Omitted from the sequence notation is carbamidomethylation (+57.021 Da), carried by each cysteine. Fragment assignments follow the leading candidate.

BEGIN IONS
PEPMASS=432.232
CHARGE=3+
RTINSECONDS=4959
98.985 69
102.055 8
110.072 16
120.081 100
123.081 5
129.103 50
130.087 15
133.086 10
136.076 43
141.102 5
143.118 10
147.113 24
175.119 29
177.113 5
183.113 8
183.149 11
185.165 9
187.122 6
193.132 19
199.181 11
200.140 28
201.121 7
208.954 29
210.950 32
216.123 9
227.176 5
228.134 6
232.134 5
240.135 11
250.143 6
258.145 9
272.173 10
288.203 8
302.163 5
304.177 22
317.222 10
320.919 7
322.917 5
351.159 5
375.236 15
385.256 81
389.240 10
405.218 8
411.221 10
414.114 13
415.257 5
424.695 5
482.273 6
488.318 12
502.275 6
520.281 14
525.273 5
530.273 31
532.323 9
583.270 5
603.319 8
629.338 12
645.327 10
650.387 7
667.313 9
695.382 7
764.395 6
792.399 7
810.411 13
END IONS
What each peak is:
- y1 +R, 175.119
- y2 +L, 288.203
- y3 +P, 385.256
- y3++, 193.132
- y4 +F, 532.323
- y5 +Y, 695.382
- y6 +D, 810.411
- b2 +NI, 228.134
- y6-H2O, 792.399
- y8-H2O++, 525.273
- b5-NH3, 583.270
- a2, 200.140
- immonium E, 102.055
- immonium F, 120.081
- immonium Y, 136.076
Peptide candidates:
  NIEKDYFPLR - near certain
Backbone bonds with an ion: 7 of 9; Protein: Phosphatidylinositol 4-kinase STT4 (STT4, P37297); Protein's organism: Saccharomyces cerevisiae; Measured neutral mass: 1293.674 Da; Order not shown by the fragments: N1-I2, E3-K4
Probable second peptide in the scan: RFPEVM(+15.99)MLEK [z=3] - y1 147.113, b2 304.177, y3 389.240, y4 520.281, b4 530.273, b5 629.338, y5 667.313

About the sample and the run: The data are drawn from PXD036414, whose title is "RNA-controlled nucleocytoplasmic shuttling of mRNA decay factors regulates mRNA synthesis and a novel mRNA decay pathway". Organism of origin: Saccharomyces cerevisiae. Recorded for this sample: treatment: anti-FLAG pull-down (bait Xrn1-FLAG); extract: SDS-PAGE in-gel tryptic digest. The digestion used trypsin. The peptide ions were fragmented by HCD; the mass spectrometer was Q Exactive.